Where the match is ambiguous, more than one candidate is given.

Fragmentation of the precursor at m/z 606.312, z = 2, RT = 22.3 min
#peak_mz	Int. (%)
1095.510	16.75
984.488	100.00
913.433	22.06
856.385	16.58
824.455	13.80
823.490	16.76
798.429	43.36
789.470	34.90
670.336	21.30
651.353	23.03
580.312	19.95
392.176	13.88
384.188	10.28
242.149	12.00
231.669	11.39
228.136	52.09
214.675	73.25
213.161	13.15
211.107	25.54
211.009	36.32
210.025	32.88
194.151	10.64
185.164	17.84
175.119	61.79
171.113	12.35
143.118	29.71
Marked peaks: 580.312 [y4], 651.353 [y5 +A], 798.429 [y6 +F], 984.488 [y8 +AD], 228.136 [b2 +VQ], 1095.510 [y9-NH3], 211.107 [b2-NH3]
Best match: VQADFANYRK
ID confidence: strong, 90%
Molecular formula: C54H82N16O16 | Calculated mass: 1210.6095 Da | Cleavages seen: 4 of 9 | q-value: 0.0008 | Protein match: Protein GrpE (grpE, P9WMT5) | Residues: 65-74 | Species: Mycobacterium tuberculosis

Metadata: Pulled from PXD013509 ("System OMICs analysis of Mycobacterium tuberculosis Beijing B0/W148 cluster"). Sample species: Mycobacterium tuberculosis. Recorded for this sample: material: cells; medium: Middlebrook 7H9 with OADC; extract: whole-cell lysate, in-gel trypsin digest. Proteolysis: trypsin. The mass spectrometer was Q Exactive.